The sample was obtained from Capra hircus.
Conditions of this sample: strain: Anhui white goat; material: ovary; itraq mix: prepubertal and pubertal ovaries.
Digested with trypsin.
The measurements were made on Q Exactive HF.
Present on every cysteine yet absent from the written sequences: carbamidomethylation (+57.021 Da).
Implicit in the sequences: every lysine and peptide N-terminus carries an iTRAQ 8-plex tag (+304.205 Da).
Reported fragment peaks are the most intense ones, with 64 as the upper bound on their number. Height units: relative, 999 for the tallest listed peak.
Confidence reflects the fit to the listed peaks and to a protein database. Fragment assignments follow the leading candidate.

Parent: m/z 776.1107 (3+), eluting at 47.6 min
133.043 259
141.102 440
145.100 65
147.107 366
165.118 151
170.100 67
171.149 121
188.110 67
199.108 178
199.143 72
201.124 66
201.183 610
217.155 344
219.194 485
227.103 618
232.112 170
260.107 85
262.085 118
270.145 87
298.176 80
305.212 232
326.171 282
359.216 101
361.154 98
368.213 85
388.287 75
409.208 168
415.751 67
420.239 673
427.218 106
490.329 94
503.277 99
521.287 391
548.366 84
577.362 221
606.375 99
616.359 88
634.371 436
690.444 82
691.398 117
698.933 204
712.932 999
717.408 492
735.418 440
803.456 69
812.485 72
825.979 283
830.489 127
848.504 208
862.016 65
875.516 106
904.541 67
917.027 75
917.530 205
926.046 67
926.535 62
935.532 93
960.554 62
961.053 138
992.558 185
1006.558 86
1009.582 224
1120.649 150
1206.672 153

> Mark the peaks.
133.04 imm. C(cam) | 199.11 PE-CO internal | 199.14 y(2)-H2O | 201.12 IS internal | 217.16 y(2) | 227.10 PE internal | 232.11 CV-CO internal | 260.11 CV internal | 262.09 TC internal | 305.21 intact tag | 326.17 PEV internal | 361.15 VTC internal | 420.24 b(1) | 427.22 PEVT internal | 490.33 GK internal | 503.28 b(2)-H2O | 521.29 b(2) | 577.36 SGK internal | 606.38 a(3) | 616.36 b(3)-H2O | 634.37 b(3) | 690.44 ISGK internal | 712.93 b(8)²⁺ | 717.41 b(4)-H2O | 735.42 b(4) | 825.98 b(10)²⁺ | 830.49 b(5)-H2O | 848.50 b(5) | 875.52 b(11)²⁺ | 917.03 b(12)-H2O²⁺ | 917.53 b(6)-H2O | 926.05 b(12)²⁺ | 935.53 b(6) | 992.56 b(7)

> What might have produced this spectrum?
DTLTISGKPEVTCVVV, probability 99%